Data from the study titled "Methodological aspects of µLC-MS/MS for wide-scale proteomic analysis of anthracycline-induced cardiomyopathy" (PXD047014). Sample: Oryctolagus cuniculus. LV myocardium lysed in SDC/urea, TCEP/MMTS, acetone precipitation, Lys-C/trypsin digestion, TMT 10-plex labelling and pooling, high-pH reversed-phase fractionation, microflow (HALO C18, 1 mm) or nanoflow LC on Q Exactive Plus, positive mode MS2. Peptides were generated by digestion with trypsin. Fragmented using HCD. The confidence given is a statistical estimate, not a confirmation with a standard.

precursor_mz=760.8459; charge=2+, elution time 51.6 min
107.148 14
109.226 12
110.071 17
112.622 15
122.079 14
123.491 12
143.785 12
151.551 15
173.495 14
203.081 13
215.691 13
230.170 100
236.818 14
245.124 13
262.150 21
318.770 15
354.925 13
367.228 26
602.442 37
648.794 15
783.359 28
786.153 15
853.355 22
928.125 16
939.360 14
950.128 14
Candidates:
1) (tmt)-HWDDVVC(mmts)ESR	0.90
Theoretical neutral mass: 1519.6751 Da
Error: +1.4 ppm
Share of listed intensity explained: 44%
Cleavages seen: 4 of 9
From protein: Laminin subunit beta 2 (LAMB2, G1SN83)
Position in protein: 199-208
Stretches of unproven order: W2-D3, V5-E8, S9-R10
Annotation:
262.150: y2
853.355: y7
367.228: b1
783.359: b4
245.124: y2-NH3
110.071: Imm-H
230.170: cleaved tag